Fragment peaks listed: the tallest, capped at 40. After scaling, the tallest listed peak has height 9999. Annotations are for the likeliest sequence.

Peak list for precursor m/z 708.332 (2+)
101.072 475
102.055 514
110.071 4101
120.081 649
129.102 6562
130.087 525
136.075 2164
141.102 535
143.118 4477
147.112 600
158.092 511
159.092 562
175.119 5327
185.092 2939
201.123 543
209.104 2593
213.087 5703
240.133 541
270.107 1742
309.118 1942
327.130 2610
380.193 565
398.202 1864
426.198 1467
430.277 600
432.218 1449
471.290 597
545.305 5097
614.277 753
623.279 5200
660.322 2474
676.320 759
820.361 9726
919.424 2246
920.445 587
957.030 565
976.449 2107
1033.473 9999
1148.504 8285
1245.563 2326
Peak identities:
| m/z | ion |
|---|---|
| 101.072 | imm Q |
| 102.055 | imm E |
| 143.118 | a2 |
| 158.092 | y1-17 |
| 175.119 | y1 |
| 185.092 | int. PD-28 |
| 213.087 | int. PD |
| 270.107 | int. PDG |
| 327.130 | int. PDGG |
| 426.198 | int. PDGGV |
| 432.218 | y3 |
| 545.305 | y4 |
| 614.277 | y11-18(2+) |
| 623.279 | y11(2+) |
| 660.322 | y5 |
| 820.361 | y6 |
| 919.424 | y7 |
| 976.449 | y8 |
| 1033.473 | y9 |
| 1148.504 | y10 |
| 1245.563 | y11 |
Peptide: GIPDGGVC[+57.0215]DLQER
Confidence: near certain, 99%
PTMs: carbamidomethylation on C8 | Intensity explained: 74% | Bonds covered: 10 of 12 | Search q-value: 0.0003 | Source protein: VWFD domain-containing protein (DPMN_056666, A0A9D4HTT9) | Residues: 831-843 | Organism: Dreissena polymorpha | Measured neutral mass: 1414.649 Da

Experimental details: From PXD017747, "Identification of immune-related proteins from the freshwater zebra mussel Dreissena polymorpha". The sample was prepared from Dreissena polymorpha. The proteins underwent trypsin digestion. The experiment used Q Exactive HF as its mass spectrometer.